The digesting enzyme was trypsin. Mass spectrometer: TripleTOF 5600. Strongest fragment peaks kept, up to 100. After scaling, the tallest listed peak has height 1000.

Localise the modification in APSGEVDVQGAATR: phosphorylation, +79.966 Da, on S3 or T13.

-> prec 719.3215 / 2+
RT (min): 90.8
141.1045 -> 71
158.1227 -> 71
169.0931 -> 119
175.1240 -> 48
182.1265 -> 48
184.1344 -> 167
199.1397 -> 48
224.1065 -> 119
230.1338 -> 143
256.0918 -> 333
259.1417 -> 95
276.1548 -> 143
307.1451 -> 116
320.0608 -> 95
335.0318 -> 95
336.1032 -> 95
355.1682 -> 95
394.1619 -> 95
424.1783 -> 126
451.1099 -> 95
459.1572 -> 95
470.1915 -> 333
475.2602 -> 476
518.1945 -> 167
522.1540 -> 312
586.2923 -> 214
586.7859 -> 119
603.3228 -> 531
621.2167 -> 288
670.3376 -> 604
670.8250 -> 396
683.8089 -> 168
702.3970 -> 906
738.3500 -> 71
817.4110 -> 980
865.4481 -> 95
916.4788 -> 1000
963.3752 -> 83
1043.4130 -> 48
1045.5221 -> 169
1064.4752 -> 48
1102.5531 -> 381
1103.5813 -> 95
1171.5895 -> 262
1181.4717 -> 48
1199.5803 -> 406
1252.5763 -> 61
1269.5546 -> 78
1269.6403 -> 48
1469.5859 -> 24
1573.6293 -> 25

The modification sits at S3, so the peptide is APS(ph)GEVDVQGAATR. The signal assigned to y7 at 702.3970, y8 at 817.4110 and y9 at 916.4788 is compatible with S3 and not with T13.

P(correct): 0.99
Explained peaks:
m/z 141.1045: a2
m/z 259.1417: y2-NH3
m/z 424.1783: b5-H3PO4
m/z 475.2602: y5
m/z 522.1540: b5
m/z 586.2923: y6-NH3
m/z 603.3228: y6
m/z 621.2167: b6
m/z 670.3376: precursor-H3PO4++
m/z 683.8089: y13++
m/z 702.3970: y7
m/z 817.4110: y8
m/z 916.4788: y9
m/z 963.3752: b9
m/z 1045.5221: y10
m/z 1102.5531: y11
m/z 1171.5895: y12-H3PO4
m/z 1269.5546: y12